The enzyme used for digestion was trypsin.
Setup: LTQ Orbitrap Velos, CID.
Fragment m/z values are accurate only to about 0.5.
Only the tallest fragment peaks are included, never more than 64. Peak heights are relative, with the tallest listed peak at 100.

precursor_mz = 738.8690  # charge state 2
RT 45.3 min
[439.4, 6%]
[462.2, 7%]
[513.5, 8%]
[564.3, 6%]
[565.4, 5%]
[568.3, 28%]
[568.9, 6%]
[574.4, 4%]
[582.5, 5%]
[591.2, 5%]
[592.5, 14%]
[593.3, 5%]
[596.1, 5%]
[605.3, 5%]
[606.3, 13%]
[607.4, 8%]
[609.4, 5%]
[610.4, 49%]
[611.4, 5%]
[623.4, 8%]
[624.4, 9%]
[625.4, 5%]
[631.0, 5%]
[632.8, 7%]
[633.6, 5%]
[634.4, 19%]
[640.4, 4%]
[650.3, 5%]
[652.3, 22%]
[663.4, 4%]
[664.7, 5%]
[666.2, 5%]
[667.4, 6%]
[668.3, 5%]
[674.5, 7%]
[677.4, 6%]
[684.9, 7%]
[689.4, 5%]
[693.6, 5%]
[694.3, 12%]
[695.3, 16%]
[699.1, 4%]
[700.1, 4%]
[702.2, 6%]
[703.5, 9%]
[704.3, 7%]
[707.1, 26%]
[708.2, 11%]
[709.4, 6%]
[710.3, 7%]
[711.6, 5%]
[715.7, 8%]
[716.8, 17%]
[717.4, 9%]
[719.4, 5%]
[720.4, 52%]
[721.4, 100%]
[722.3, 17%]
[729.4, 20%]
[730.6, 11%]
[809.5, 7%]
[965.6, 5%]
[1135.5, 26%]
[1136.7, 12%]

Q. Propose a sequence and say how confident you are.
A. VLEPTQDTEAM(ox)VK - 99%

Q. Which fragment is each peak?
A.
| m/z | ion |
|---|---|
| 694.3 | y6 |
| 809.5 | y7 |
| 1135.5 | y10 |
| 568.3 | y10++ |
| 439.4 | b4 |
| 677.4 | y6-NH3 |
| 650.3 | b6-H2O |

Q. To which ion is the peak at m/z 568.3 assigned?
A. Ion y10++ is the peak at m/z 568.3: the last 10 residues (PTQDTEAMVK), charge 2+.